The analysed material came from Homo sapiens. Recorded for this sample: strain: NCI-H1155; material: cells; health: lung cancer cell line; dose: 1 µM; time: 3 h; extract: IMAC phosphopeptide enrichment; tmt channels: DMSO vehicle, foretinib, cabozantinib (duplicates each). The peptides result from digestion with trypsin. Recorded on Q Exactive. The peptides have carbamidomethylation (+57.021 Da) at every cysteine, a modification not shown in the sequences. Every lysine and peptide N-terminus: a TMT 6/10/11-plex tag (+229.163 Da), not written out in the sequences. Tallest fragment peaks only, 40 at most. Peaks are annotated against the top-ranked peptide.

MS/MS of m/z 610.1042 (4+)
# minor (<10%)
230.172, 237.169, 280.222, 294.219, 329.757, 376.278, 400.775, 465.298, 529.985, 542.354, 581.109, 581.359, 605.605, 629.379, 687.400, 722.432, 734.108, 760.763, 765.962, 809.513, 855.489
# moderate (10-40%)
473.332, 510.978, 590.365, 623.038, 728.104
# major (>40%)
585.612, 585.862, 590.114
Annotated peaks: 376.278 y1 +K, 473.332 y2 +P, 237.169 y2^2, 294.219 b1^2 +K, 400.775 b3^2 +VN, 465.298 b4^2 +E, 765.962 b7^2 +EKD, 510.978 b7^3, 529.985 b8^3 +G, 542.354 y3-H3PO4, 809.513 y6-H3PO4, 585.612 precursor-H3PO4^4, 605.605 precursor-H2O^4, 230.172 tag ion, 585.862 precursor-H3PO4^4 M+1
Top hit: KVNEEKDGPIS(+79.97)PK
ID confidence: 0.99
Next best: none close
Elemental formula: C94[13C]16H186N21[15N]4O33P; Mass error: +3.1 ppm; Matched intensity: 64%; Bonds covered: 7 of 12; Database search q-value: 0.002; From protein: PH-interacting protein (PHIP, Q8WWQ0); Position in protein: 901-913; Taxon: Homo sapiens